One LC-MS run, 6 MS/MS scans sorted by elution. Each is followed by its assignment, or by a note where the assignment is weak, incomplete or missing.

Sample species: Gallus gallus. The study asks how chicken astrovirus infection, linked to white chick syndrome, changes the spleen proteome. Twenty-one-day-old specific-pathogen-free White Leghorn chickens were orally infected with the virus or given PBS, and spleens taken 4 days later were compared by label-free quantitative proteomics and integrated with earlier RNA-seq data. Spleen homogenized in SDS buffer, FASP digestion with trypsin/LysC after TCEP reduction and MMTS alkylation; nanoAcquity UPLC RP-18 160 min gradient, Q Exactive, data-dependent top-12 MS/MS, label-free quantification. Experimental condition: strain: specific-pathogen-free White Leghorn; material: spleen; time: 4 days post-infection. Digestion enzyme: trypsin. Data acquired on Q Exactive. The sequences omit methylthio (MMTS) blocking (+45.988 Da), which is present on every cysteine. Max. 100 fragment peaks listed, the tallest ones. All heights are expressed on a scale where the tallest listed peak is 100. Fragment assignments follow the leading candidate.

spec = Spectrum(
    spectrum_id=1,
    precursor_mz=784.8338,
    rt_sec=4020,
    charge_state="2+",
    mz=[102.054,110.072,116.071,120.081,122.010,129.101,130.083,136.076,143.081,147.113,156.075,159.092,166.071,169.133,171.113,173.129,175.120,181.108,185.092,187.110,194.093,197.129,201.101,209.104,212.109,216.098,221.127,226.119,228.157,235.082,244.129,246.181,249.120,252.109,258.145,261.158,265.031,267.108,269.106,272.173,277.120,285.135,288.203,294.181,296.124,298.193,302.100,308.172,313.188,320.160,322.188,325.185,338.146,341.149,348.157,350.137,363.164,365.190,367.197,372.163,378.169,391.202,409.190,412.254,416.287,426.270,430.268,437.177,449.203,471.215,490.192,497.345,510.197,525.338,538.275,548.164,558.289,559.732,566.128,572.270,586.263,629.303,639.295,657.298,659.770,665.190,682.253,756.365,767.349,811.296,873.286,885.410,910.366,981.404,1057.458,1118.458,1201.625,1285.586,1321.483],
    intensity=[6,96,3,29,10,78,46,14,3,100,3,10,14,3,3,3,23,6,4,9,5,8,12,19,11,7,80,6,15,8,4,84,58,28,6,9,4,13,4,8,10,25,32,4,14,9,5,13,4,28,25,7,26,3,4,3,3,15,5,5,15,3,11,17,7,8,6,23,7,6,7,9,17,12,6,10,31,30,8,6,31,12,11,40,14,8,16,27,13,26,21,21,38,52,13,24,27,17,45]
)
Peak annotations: y1 +K (147.113) | y2 +V (246.181) | y6 (682.253) | y7 +E (811.296) | y8 +V (910.366) | y9 +A (981.404) | y10 +H (1118.458) | y10++ (559.732) | y12++ +AE (659.770) | b2 +TF (249.120) | b3 +A (320.160) | b4 +E (449.203) | b5 +H (586.263) | b6 +A (657.298) | b7 +V (756.365) | b8 +E (885.410) | b10 +GD (1057.458) | b12 +CD (1321.483) | y1-H2O (129.101) | a2 (221.127) | a6 (629.303) | int(AV) (171.113) | int(HA-CO) (181.108) | int(HA) (209.104) | int(DC) (265.031) | int(EH) (267.108) | int(EGD) (302.100) | int(HAV) (308.172) | int(AEH) (338.146) | int(FAE) (348.157) | Imm-E (102.054) | Imm-H (110.072) | Imm-F (120.081)
Suggested sequence: TFAEHAVEGDCDVK selected as M+2
Confidence: 0.99
Alternatives: none
Formula: C65H99N17O24S2
Matched intensity: 59%
From protein: Alpha 2-HS glycoprotein (AHSG, A0A8V0YUT8)
Precursor neutral mass: 1567.653 Da (M+2 peak)
Residues the ladder does not order: T1-F2, G9-D10, C11-D12

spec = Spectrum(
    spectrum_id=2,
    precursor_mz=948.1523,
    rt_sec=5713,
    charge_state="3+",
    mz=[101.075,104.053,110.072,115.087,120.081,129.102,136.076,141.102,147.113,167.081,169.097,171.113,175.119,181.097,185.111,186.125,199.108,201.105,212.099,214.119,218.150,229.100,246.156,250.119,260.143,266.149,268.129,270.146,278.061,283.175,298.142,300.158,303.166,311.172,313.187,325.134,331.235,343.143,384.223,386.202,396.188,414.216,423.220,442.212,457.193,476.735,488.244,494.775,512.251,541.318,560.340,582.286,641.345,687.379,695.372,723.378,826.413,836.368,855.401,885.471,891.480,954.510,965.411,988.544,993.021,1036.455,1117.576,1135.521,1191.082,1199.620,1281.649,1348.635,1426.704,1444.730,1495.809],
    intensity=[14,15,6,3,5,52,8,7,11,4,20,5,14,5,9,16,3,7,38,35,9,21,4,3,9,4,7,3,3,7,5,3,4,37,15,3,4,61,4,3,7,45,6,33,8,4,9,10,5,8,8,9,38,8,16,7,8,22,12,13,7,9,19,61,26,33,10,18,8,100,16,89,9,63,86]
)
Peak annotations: y1 +K (147.113) | y2 +A (218.150) | y3 +I (331.235) | y5 +TQ (560.340) | y9 (988.544) | y9++ (494.775) | y13 (1444.730) | y18++ (993.021) | y22++ (1199.620) | b2 +MP (229.100) | b3 +N (343.143) | b4 +V (442.212) | b8 (855.401) | b22++ (1191.082) | y1-H2O (129.102) | b3-H2O (325.134) | a2 (201.105) | a4 (414.216) | int(PPA) (266.149) | int(PNV) (311.172) | int(QIA) (313.187) | int(PTEE) (457.193) | int(PAIMK) (541.318) | int(PSTQPA) (582.286) | Imm-M (104.053) | Imm-Y (136.076)
Suggested sequence: MPNVPSTQPAIMKPTEEPPAYTQIAK selected as M+3
Confidence: 0.99
Alternatives: none
Formula: C126H203N31O39S2
Matched intensity: 48%
From protein: Secretory carrier-associated membrane protein (SCAMP1, A0A8V0YF89)
Precursor neutral mass: 2841.435 Da (M+3 peak)
Residues the ladder does not order: M1-P2, P5-Q8, P9-K13, P14-E17, P18-Y21

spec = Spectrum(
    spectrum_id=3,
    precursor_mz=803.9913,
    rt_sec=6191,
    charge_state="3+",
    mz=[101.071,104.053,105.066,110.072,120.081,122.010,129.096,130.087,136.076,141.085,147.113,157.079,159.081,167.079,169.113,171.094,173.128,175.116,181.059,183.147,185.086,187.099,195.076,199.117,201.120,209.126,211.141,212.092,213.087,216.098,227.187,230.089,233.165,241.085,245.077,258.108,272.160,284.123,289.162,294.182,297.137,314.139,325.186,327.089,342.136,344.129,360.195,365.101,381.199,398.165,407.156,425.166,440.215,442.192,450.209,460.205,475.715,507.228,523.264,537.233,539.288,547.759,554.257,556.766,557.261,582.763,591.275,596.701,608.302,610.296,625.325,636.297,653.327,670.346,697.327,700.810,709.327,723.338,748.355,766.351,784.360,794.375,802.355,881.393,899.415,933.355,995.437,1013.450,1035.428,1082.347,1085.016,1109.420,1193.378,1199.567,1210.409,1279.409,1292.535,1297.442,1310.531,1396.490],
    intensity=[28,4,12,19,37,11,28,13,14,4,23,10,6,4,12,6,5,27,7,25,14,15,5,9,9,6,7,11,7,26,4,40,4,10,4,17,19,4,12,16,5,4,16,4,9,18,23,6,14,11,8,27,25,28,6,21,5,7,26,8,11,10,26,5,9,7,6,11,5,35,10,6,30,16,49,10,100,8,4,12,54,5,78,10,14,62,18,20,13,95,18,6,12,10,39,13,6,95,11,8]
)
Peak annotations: y1 +R (175.116) | y2 +N (289.162) | y3 +A (360.195) | y4 +Y (523.264) | y5 +S (610.296) | y6 +S (697.327) | y7 +S (784.360) | y8 +C (933.355) | y9 +C (1082.347) | y10 +Q (1210.409) | y11 +S (1297.442) | b2 +QE (258.108) | b4 +TT (460.205) | b5 +P (557.261) | b6 +I (670.346) | b8 +ND (899.415) | b9 +N (1013.450) | b11 +VS (1199.567) | y5-NH3++ (297.137) | y7-H2O (766.351) | y10-NH3 (1193.378) | y10-H2O++ (596.701) | b2-NH3 (241.085) | b3-NH3 (342.136) | b4-H2O (442.192) | b8-H2O (881.393) | b9-H2O (995.437) | a1 (101.071) | int(SQ) (216.098) | int(PIN) (325.186) | int(SSSY) (425.166) | int(PIND) (440.215) | int(PINDN) (554.257) | int(PINDNV) (653.327) | Imm-Y (136.076)
Suggested sequence: QETTPINDNVSQCCSSSYANR selected as M+1
Confidence: 0.99
Alternatives: none
Formula: C93H149N29O38S4
Matched intensity: 53%
From protein: Albumin (ALB, A0A8V0XJ14)
Precursor neutral mass: 2408.952 Da (M+1 peak)
Residues the ladder does not order: Q1-E2, N7-D8

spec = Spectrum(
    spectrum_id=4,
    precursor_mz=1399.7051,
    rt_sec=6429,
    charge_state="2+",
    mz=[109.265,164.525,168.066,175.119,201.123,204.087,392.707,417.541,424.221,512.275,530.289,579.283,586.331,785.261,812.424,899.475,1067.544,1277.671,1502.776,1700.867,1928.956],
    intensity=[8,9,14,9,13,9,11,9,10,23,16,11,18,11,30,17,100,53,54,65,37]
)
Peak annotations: y1 +R (175.119) | y6 (586.331) | y8 +PE (812.424) | y9 +S (899.475) | y11 +PA (1067.544) | y13 +PL (1277.671) | y15 +PQ (1502.776) | y17 +PT (1700.867) | y19 +PM (1928.956) | b2 +SL (201.123) | b5 +ETV (530.289) | b5-H2O (512.275) | int(PTPQ) (424.221)
Suggested sequence: SLETVYSSPMPTPQPLPASPEPTAAAR selected as M+3
Confidence: 0.90
Alternatives: none
Formula: C123H195N31O41S
Matched intensity: 84%
From protein: Leupaxin (LPXN, A0A3Q3AMV2)
Precursor neutral mass: 2797.396 Da (M+3 peak)
Residues the ladder does not order: S1-L2, E3-V5, Y6-S8, P9-M10, P11-T12, P13-Q14, P15-L16, P17-A18, P20-E21, P22-A26

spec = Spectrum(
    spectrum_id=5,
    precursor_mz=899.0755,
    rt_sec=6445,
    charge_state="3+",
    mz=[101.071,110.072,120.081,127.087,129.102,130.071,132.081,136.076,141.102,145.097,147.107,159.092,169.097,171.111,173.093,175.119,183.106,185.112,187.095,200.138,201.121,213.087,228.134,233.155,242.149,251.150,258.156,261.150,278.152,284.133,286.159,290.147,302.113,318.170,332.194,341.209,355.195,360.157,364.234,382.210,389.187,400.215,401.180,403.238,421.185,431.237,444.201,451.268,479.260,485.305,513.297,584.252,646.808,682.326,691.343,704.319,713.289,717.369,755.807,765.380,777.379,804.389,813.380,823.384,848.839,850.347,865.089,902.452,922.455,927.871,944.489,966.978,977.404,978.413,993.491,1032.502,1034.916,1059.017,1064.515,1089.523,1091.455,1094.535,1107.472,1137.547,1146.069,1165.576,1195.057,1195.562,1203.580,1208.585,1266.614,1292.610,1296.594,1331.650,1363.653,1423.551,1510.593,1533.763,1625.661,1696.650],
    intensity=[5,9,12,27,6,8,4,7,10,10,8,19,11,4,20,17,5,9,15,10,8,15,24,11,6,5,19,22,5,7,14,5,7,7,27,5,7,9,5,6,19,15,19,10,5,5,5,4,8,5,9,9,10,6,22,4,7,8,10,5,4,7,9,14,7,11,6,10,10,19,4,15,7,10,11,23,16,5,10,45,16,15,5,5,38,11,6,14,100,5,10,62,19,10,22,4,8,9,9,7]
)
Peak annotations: y1 +R (175.119) | y2 +D (290.147) | y3 +M (421.185) | y4 +Y (584.252) | y5 +E (713.289) | y6 +H (850.347) | y7 +Q (978.413) | y8 +E (1107.472) | y11 +QGM (1423.551) | y12 +S (1510.593) | y12++ (755.807) | y13 +D (1625.661) | y14 +A (1696.650) | y14++ (848.839) | y16++ +SA (927.871) | y17++ +V (977.404) | y18++ +D (1034.916) | y19++ +I (1091.455) | b2 +TA (173.093) | b4 +IN (400.215) | b5 +I (513.297) | b4-H2O (382.210) | a2 (145.097) | a5 (485.305) | Imm-Q (101.071) | Imm-H (110.072) | Imm-Y (136.076)
Suggested sequence: TAINIIDVSAADSQGMEQHEYMDR selected as M+1
Confidence: 0.99
Alternatives: none
Formula: C111H176N32O42S2
Matched intensity: 21%
From protein: Ragulator complex protein LAMTOR1 (LAMTOR1, A0A8V0XD39)
Precursor neutral mass: 2694.205 Da (M+1 peak)
Residues the ladder does not order: T1-A2, I3-N4, S9-A10, Q14-M16

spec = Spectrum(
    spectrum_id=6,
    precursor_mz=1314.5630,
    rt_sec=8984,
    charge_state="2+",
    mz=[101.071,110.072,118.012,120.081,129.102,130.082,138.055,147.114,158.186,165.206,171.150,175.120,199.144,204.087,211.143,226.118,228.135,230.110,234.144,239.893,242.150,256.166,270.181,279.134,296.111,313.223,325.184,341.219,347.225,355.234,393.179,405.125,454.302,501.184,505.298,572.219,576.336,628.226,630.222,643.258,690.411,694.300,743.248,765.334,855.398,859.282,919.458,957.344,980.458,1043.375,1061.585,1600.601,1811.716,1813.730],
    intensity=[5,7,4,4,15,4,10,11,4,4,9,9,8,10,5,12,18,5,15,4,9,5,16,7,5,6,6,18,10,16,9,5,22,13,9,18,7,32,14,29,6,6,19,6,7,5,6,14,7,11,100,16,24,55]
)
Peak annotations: y1 +K (147.114) | y3 +MD (393.179) | y6 +SDV (694.300) | y7 +A (765.334) | y9 +EC (1043.375) | b3 +GVA (228.135) | y16-NH3 (1811.716) | a2 (129.102) | Imm-Q (101.071)
Suggested sequence: GVAANSSDPQVQN[+0.9840]AMLECASDVMDK selected as M+1
Confidence: 0.30
Alternatives: GVAAN[+0.9840]SSDPQVQNAMLECASDVMDK selected as M+1 (0.25); GVAANSSDPQVQNAMLECASDVMDK selected as M+2 (0.15); GVAANSSDPQVQ[+0.9840]NAMLECASDVMDK selected as M+1 (0.10); something unlisted (0.20)
Either deamidation, or the instrument picked a heavier isotope.
Precursor neutral mass: 2627.111 Da (M+1 peak)